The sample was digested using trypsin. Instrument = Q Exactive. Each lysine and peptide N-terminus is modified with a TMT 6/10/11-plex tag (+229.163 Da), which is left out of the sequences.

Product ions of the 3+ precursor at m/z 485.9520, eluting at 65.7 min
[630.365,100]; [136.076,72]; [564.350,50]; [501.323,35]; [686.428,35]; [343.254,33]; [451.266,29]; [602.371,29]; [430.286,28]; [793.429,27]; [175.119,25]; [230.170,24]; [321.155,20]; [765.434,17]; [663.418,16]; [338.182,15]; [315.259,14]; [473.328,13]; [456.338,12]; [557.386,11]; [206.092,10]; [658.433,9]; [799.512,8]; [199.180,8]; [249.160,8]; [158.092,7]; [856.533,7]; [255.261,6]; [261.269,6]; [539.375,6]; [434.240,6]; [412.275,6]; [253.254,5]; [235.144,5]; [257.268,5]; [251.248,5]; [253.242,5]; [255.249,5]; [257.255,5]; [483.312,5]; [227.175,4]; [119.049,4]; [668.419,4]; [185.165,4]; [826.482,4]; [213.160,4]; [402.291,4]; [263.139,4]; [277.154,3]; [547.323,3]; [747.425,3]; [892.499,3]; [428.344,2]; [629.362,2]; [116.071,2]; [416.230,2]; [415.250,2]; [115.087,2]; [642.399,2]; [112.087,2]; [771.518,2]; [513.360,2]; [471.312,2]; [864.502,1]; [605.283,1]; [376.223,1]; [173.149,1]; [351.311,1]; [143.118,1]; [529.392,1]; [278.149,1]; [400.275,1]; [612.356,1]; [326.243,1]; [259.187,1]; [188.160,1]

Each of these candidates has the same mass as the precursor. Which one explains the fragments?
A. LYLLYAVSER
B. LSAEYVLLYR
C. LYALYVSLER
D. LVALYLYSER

Choice B, LSAEYVLLYR. The matched b and y ions number 2 for A, 12 for B, 2 for C and 3 for D.

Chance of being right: 0.99
Annotated peaks:
112.09  imm(R-NH3)
136.08  imm(Y)
158.09  y1-NH3
175.12  y1
185.17  internal-VL-CO
199.18  internal-LL-CO
213.16  internal-VL
227.18  internal-LL
230.17  whole tag
235.14  internal-YV-CO
249.16  internal-LY-CO
263.14  internal-YV
277.15  internal-LY
315.26  a1
321.16  y2-NH3
326.24  internal-VLL
338.18  y2
343.25  b1
376.22  internal-YVL
402.29  a2
412.28  b2-H2O
430.29  b2
434.24  y3-NH3
451.27  y3
473.33  a3
483.31  b3-H2O
501.32  b3
547.32  y4-NH3
564.35  y4
602.37  a4
612.36  b4-H2O
630.37  b4
663.42  y5
765.43  a5
793.43  b5
826.48  y6
864.50  a6
892.50  b6